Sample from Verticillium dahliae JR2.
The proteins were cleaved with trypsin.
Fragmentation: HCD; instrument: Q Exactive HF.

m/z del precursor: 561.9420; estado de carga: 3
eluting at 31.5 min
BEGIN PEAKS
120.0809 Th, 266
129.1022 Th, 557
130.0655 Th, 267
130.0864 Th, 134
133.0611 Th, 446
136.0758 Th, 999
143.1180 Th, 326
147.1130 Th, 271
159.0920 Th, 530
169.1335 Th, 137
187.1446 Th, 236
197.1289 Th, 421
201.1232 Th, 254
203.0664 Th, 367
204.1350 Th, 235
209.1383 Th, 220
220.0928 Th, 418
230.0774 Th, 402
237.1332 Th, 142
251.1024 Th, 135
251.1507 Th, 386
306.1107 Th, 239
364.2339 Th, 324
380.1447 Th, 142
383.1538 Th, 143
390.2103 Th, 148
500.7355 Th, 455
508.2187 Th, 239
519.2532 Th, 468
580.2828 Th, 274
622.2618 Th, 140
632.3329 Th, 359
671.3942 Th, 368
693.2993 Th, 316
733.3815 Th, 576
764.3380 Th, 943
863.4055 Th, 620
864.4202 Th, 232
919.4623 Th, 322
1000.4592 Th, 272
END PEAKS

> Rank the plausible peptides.
GGDDLILHVAANC(cam)GSGK, 99%

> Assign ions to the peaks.
147.11 -> y1 | 204.14 -> y2 | 508.22 -> y5 | 622.26 -> y6 | 693.30 -> y7 | 764.34 -> y8 | 863.41 -> y9 | 1000.46 -> y10 | 500.74 -> y10++ | 230.08 -> b3 | 129.10 -> y1-H2O | 130.09 -> y1-NH3 | 364.23 -> internal ILH

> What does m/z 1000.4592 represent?
The signal at m/z 1000.4592 is annotated y10: the last 10 residues (HVAANCGSGK), charge 1+.

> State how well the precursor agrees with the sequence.
The calculated m/z is 561.9421, so the error is -0.3 ppm.